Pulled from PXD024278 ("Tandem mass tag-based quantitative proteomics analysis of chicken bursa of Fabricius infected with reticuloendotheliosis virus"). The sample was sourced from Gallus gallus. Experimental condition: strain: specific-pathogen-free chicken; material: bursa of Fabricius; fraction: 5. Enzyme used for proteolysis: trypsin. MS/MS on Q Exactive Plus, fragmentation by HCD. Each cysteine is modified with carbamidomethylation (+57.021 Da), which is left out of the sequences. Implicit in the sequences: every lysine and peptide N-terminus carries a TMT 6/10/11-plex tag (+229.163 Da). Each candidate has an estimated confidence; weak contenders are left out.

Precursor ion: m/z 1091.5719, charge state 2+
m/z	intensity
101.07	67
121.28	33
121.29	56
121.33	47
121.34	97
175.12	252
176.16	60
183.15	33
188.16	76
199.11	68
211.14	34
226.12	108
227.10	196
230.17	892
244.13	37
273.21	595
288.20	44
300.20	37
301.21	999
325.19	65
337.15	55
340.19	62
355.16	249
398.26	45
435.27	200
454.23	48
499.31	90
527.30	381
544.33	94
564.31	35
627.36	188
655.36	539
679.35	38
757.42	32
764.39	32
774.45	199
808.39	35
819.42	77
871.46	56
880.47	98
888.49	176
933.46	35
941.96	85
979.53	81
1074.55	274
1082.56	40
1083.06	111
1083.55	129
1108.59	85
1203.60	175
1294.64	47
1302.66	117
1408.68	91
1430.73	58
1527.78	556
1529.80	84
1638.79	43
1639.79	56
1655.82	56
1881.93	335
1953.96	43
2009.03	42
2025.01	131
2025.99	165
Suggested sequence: APEQPQVEGENPLEFLR [0.99]
Modified residues: only the fixed ones; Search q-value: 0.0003; Organism: Gallus gallus; Neutral mass: 2181.129 Da
Labelled peaks:
101.07: imm(Q)
175.12: y1
183.15: int(PL-CO)
199.11: int(PE-CO)
211.14: int(PL)
226.12: int(QP)
227.10: int(PE)
230.17: intact tag
273.21: a1
288.20: y2
301.21: b1
325.19: int(PQV)
337.15: int(PEQ-H2O)
340.19: int(PLE)
355.16: int(PEQ)
398.26: b2
435.27: y3
454.23: int(PQVE)
499.31: a3
527.30: b3
564.31: y4
627.36: a4
655.36: b4
757.42: y6-NH3
764.39: y13++
774.45: y6
819.42: y14-H2O++
871.46: y7-NH3
880.47: b6
888.49: y7
979.53: b7
1074.55: y9
1082.56: p-H2O++
1083.06: p-NH3++
1108.59: b8
1203.60: y10
1294.64: b10
1302.66: y11
1408.68: b11
1430.73: y12
1527.78: y13
1638.79: y14-NH3
1639.79: y14-NH3 iso1
1655.82: y14
1881.93: y16